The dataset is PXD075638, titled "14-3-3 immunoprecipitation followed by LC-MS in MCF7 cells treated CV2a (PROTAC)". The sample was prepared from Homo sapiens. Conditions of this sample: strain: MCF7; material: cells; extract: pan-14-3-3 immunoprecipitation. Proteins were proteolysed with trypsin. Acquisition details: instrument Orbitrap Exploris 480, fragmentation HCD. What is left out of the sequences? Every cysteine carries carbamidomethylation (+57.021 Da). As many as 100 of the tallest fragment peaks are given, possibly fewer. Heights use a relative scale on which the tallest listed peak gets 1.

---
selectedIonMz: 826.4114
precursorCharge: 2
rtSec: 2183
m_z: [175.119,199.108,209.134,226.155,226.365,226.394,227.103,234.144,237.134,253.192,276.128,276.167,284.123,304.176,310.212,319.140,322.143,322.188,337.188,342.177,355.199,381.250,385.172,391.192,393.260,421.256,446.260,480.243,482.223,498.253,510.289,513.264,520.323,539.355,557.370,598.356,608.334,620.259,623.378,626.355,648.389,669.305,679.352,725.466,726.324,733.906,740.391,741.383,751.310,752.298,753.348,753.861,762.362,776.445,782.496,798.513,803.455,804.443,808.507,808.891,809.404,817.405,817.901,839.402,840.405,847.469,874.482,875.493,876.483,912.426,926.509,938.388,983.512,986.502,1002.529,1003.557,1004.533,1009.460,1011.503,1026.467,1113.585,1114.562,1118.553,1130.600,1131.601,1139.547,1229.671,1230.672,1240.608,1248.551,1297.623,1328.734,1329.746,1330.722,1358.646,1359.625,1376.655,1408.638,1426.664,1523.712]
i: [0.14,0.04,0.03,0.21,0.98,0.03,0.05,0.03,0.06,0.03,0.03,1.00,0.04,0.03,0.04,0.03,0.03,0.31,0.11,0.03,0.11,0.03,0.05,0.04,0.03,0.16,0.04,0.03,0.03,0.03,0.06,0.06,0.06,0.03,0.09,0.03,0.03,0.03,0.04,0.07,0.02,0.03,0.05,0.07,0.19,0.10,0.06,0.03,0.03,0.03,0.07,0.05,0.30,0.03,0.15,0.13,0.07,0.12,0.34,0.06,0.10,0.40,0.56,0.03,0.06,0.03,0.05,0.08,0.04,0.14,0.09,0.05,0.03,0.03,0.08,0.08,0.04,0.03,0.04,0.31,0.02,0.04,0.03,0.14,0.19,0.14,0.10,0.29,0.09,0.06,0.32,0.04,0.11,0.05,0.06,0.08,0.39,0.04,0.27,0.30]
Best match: KPEGTINSVGFMDTR
Confidence: 0.99
PTMs: none | Formula: C70H114N20O24S | Monoisotopic mass: 1650.8036 Da | Precursor mass error: +2.8 ppm | Share of listed intensity explained: 56% | Backbone bonds with an ion: 13 of 14 | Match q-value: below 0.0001 | Protein match: Signal-induced proliferation-associated 1-like protein 1 (SIPA1L1, O43166) | Precursor neutral mass: 1650.808 Da
Fragment ions: [(175.119, "y1"), (199.108, "int. PE-CO"), (226.155, "b2"), (227.103, "int. PE"), (276.167, "y2"), (284.123, "int. PEG"), (337.188, "b3-H2O"), (355.199, "b3"), (385.172, "int. PEGT"), (391.192, "y3"), (498.253, "int. PEGTI"), (513.264, "b5"), (598.356, "a6"), (608.334, "b6-H2O"), (626.355, "b6"), (669.305, "y5"), (726.324, "y6"), (740.391, "b7"), (753.348, "y14-H2O²⁺"), (753.861, "y14-NH3²⁺"), (762.362, "y14²⁺"), (809.404, "b8-H2O"), (817.405, "prec-H2O²⁺"), (817.901, "prec-NH3²⁺"), (912.426, "y8"), (926.509, "b9"), (983.512, "b10"), (1026.467, "y9"), (1130.600, "b11"), (1131.601, "b11 isotope"), (1139.547, "y10"), (1240.608, "y11"), (1297.623, "y12"), (1358.646, "b13-H2O"), (1359.625, "b13-NH3"), (1376.655, "b13"), (1408.638, "y13-H2O"), (1426.664, "y13"), (1523.712, "y14")]